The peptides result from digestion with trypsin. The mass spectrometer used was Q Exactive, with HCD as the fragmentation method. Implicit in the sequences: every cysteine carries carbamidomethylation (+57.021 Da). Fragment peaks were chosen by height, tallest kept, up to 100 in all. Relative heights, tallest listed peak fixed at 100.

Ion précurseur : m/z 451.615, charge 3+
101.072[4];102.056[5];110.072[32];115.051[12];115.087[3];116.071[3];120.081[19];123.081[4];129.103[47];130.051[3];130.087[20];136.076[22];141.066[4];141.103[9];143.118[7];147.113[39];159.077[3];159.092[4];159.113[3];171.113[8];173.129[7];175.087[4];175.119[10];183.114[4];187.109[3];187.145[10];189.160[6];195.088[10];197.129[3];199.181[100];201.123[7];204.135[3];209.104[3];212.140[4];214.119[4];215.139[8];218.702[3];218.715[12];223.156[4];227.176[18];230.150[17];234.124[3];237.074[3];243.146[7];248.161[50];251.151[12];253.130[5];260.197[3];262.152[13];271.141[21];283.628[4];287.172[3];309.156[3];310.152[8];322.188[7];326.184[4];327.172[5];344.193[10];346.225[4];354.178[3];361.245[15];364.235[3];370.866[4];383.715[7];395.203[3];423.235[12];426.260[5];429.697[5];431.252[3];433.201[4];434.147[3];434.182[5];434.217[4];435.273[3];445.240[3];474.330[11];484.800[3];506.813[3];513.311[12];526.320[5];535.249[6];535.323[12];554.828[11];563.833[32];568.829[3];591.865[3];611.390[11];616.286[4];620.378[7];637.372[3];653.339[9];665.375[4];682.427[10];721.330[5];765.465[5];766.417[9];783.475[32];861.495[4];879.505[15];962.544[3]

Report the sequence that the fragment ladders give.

At charge 3+, a precursor m/z of 451.615 gives a neutral mass of 1351.823 Da.

y-ion ladder, read starting at the C-terminus, from H2O plus a proton (19.018):
y1 147.113: +128.095 = K
y2 248.161: +101.048 = T
y3 361.245: +113.084 = L/I
y4 474.330: +113.085 = L/I
y5 611.390: +137.060 = H
y6 682.427: +71.037 = A
y7 783.475: +101.048 = T
Gap from the last y ion to MH+: 569.36 = a gap, left open

b-ion series, N-terminus onward, starting at 1.007 (a proton):
b2 227.176: +226.169 = maybe L/I + L/I
b? 879.505: +652.329 = a gap, left open

Given the precursor mass, the b ion at 227.176 and the y ion at 783.475 break bonds that are 343.19 apart: a gap, left open

Partial sequence: [gap 226.169][gap 343.19]TAHLLTK. L stands for leucine or isoleucine, which have the same mass.

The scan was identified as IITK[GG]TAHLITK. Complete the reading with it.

II weighs 226.168, for the gap of 226.169.
TK[GG] weighs 343.186, for the gap of 343.19.
The whole peptide comes to 1351.819 Da, against 1351.823 measured.

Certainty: high, 99%
Explained peaks:
ion	m/z
a2	199.181
y2	248.161
y1-18	129.103
y1	147.113
y9^2	563.833
y7	783.475
immonium H	110.072
y1-17	130.087
b2	227.176
y2-18	230.150
b7	879.505
y3	361.245
int(HL)	251.151
int(TAHL)	423.235
y8^2	513.311
y5	611.390
y4	474.330
y9-18^2	554.828
int(IT-28)	187.145
int(TK[GG])	344.193
y6	682.427
int(TAH)	310.152
int(IT)	215.139
int(AHL)	322.188
y10^2	620.378
y7-18	765.465
b7-18	861.495
int(HL-28)	223.156
int(TK[GG]-18)	326.184
int(HLI)	364.235
int(AHLI)	435.273
y2-17^2	116.071
b7-18^2	431.252
int(AH)	209.104
int(TK[GG]T)	445.240
int(IT-18)	197.129